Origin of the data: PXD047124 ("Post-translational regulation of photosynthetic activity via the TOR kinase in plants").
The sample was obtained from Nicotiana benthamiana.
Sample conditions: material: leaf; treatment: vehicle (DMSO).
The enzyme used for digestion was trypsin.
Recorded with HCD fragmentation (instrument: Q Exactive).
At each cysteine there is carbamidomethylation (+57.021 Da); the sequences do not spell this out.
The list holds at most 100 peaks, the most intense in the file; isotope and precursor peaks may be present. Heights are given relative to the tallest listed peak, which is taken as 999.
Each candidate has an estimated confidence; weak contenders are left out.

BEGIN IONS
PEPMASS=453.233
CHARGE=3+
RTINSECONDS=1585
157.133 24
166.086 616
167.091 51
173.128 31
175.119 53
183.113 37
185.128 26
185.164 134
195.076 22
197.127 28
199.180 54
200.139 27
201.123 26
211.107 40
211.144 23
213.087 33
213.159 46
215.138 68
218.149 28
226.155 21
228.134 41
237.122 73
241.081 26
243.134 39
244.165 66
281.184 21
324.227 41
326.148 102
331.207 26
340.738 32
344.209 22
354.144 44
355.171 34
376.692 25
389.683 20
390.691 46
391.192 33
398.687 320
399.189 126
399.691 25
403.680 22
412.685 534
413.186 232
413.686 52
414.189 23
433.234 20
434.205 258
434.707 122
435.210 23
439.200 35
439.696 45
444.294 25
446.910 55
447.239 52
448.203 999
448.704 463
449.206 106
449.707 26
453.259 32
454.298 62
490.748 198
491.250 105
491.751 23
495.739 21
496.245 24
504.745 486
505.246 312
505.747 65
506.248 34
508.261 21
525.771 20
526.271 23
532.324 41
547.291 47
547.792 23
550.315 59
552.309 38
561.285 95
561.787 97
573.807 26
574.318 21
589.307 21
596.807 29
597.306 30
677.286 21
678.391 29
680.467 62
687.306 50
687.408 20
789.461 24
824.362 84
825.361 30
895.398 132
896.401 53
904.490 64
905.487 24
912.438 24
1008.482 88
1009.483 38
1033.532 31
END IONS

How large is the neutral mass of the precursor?
The calculation (m/z − 1.00728) × 3 returns 1356.677 Da.

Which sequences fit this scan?
* DGQTREHALLAF | 0.99

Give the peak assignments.
y1 +F 166.09, y2 +A 237.12, b6 687.31, b7 +H 824.36, b7++ 412.69, b8 +A 895.40, b8++ 448.20, b9 +L 1008.48, b9++ 504.75, b10++ +L 561.29, b11++ +A 596.81, b7-H2O++ 403.68, b8-H2O++ 439.20, b9-H2O++ 495.74, int AL-CO 157.13, int AL 185.13, y1 iso1 167.09, b7++ iso1 413.19, b7++ iso2 413.69, b7++ iso3 414.19, b8++ iso1 448.70, b8++ iso2 449.21, b8++ iso3 449.71, b9++ iso1 505.25, b9++ iso2 505.75, b9++ iso3 506.25, b10++ iso1 561.79, b11++ iso1 597.31, b7 iso1 825.36, b8 iso1 896.40, b9 iso1 1009.48

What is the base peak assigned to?
The ion b8++ accounts for m/z 448.203: the first 8 residues (DGQTREHA), charge 2+.

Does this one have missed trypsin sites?
n = 1; after R5.

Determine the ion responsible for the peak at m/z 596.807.
The signal at m/z 596.807 corresponds to b11++, namely the first 11 residues (DGQTREHALLA), charge 2+.

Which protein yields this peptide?
Elongation factor 1-alpha (P43643, Nicotiana tabacum), residues 130 to 141; number of other genes with the same peptide: 8.